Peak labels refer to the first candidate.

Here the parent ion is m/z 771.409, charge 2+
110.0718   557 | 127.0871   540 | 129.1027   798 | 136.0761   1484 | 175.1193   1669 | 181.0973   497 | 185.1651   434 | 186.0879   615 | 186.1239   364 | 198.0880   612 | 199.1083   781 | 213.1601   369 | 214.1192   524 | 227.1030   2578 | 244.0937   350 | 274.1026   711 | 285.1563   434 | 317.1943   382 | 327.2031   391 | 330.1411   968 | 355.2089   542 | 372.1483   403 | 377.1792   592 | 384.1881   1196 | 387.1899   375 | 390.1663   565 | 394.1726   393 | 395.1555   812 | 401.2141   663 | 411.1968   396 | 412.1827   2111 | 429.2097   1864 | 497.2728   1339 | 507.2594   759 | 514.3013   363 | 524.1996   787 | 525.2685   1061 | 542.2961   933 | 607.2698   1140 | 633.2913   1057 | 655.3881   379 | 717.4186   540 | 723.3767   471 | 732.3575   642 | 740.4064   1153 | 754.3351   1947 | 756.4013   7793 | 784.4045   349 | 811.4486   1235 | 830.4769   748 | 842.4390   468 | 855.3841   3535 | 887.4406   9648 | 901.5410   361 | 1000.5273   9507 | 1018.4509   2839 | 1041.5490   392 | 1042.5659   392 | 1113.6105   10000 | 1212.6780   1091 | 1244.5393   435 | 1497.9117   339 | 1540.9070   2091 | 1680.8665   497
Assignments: y1 +R (175.1193), y3 +AA (317.1943), y7 (756.4013), y8 +M (887.4406), y9 +I (1000.5273), y10 +L (1113.6105), y11 +V (1212.6780), b4 (330.1411), b5 +V (429.2097), b6 +L (542.2961), b3-18 (198.0880), b5-18 (411.1968), b5-17 (412.1827), b6-17 (525.2685), a5 (401.2141), a6 (514.3013), internal-VL-28 (185.1651), internal-AN (186.0879), internal-NV-28 (186.1239), internal-VL (213.1601), internal-NV (214.1192), internal-ANV (285.1563), internal-NVL (327.2031)
Best match: GSANVLIMPNVEAAR
Reliability: 99%
PTMs: none | Calculated mass: 1540.8032 Da | Intensity explained: 58%

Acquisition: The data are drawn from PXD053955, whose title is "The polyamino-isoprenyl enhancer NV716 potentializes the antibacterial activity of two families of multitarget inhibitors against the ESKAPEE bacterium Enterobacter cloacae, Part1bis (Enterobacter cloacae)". The specimen is from Enterobacter cloacae. Experimental condition: strain: ATCC 23355; material: cell lysate; extract: streptavidin enrichment of click-labelled proteins. The proteins were cleaved with trypsin. Spectra from Q Exactive Plus. Note that fragments of known charge are reported as if singly charged.